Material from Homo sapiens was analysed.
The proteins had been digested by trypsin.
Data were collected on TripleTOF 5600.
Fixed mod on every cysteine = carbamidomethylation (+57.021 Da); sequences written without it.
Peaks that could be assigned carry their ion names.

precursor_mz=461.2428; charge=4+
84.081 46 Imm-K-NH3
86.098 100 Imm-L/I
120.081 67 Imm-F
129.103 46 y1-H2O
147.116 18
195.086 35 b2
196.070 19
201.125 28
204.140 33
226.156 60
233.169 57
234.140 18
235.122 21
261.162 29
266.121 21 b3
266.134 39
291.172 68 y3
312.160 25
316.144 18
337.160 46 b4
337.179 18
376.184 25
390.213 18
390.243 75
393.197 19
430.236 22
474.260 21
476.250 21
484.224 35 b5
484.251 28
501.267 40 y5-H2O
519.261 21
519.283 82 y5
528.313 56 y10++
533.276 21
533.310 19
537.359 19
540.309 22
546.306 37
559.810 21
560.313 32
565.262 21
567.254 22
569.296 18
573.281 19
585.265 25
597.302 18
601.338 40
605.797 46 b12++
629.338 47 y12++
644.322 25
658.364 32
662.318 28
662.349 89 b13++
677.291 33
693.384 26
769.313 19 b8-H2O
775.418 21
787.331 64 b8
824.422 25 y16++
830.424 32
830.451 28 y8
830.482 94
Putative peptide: GHAAFTSDPKPTIEVSGK (99%)
Modifications: none
Monoisotopic mass: 1840.9319 Da
Bond coverage: 10 of 17
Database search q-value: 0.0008
Protein match: Glutathione reductase, mitochondrial (GSR, P00390)
Location: 172-189
Organism: Homo sapiens
Observed mass: 1840.942 Da